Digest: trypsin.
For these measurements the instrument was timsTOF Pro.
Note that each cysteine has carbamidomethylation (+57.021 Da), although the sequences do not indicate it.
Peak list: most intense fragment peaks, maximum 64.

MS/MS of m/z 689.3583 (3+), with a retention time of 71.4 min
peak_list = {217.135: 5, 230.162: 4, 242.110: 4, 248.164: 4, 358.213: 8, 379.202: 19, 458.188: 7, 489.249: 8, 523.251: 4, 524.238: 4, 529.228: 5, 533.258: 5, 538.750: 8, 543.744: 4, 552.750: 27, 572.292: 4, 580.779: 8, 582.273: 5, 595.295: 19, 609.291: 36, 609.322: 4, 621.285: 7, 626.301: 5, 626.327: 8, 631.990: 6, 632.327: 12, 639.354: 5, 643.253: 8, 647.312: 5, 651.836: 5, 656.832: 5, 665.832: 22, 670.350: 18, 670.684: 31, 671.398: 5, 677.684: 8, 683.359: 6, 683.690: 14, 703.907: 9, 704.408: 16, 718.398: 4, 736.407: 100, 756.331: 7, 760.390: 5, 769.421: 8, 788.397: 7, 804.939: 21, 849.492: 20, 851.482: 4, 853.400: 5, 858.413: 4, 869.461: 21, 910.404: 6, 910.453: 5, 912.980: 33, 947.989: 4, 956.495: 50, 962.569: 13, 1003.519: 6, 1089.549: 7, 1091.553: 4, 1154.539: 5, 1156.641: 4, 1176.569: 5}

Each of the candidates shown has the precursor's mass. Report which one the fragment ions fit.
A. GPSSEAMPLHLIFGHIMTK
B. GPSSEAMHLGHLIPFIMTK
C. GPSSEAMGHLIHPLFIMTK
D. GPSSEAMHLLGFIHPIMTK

GPSSEAMHLGHLIPFIMTK (B).

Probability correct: 99%
Peaks accounted for: {"b3": 242.110, "y2": 248.164, "int IPF": 358.213, "y3": 379.202, "b5": 458.188, "b6": 529.228, "b11-H2O(2+)": 543.744, "b11(2+)": 552.750, "b12(2+)": 609.291, "y5": 639.354, "b13-H2O(2+)": 656.832, "b13(2+)": 665.832, "y18(3+)": 670.350, "y18(3+) iso1": 670.684, "precursor-H2O(3+)": 683.359, "precursor-NH3(3+)": 683.690, "y12(2+)": 703.907, "y6-H2O": 718.398, "y6": 736.407, "y13(2+)": 769.421, "y14(2+)": 804.939, "y7": 849.492, "y15(2+)": 869.461, "b9": 910.404, "y16(2+)": 912.980, "y17-NH3(2+)": 947.989, "y17(2+)": 956.495, "y8": 962.569, "y10": 1156.641}